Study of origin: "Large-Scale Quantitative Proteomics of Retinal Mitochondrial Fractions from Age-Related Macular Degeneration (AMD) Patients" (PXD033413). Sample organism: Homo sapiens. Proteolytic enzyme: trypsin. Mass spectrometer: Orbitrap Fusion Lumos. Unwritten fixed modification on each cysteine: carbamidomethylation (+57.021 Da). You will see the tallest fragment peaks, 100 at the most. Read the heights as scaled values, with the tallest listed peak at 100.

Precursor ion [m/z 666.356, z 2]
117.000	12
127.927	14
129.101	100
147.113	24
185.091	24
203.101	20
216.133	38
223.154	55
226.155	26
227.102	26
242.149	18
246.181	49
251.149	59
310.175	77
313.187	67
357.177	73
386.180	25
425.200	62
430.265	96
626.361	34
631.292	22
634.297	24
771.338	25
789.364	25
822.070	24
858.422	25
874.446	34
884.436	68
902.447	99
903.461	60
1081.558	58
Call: HLGGHEGTIPSKV
Match confidence: 90%
Next best: none found
Elemental formula: C58H94N18O18; Calculated monoisotopic mass: 1330.6993 Da; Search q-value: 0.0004; Order not shown by the fragments: H1-L2, G3-E6, G7-T8, P10-S11, K12-V13
Peaks accounted for: 246.181 = y2; 430.265 = y4; 1081.558 = y11; 251.149 = b2; 631.292 = b6; 789.364 = b8; 902.447 = b9; 386.180 = b8-H2O++; 884.436 = b9-H2O; 223.154 = a2; 874.446 = a9; 185.091 = int(PS); 216.133 = int(SK); 313.187 = int(PSK)